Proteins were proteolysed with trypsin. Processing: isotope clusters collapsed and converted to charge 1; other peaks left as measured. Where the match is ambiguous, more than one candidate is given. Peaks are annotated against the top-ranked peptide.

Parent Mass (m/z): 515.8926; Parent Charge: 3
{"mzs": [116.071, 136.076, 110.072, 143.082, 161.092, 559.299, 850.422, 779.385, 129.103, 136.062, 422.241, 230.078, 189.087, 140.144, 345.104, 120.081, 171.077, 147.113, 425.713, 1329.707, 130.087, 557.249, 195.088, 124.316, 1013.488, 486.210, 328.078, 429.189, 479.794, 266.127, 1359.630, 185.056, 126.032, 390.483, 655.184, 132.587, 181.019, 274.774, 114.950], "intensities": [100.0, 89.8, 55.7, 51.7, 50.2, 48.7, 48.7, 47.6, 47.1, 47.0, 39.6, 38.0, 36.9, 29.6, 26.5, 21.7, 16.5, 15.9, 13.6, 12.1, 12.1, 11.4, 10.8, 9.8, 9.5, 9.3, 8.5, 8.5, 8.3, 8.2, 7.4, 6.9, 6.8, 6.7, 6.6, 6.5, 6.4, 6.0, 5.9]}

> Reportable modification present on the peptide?
No reportable modification.

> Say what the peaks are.
imm(H): 110.072
imm(F): 120.081
y1-H2O: 129.103
y1-NH3: 130.087
imm(Y): 136.076
y1: 147.113
a2: 161.092
b2-H2O: 171.077
b2: 189.087
internal HG: 195.088
internal DN: 230.078
internal HGA: 266.127
internal DND: 345.104
y4: 422.241
y8^2+: 425.713
internal AGYH: 429.189
y5: 559.299
y7: 779.385
y8: 850.422
y9: 1013.488

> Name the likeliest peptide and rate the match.
STDNDYAGYHGAFK (secure, 99%)

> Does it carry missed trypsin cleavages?
No.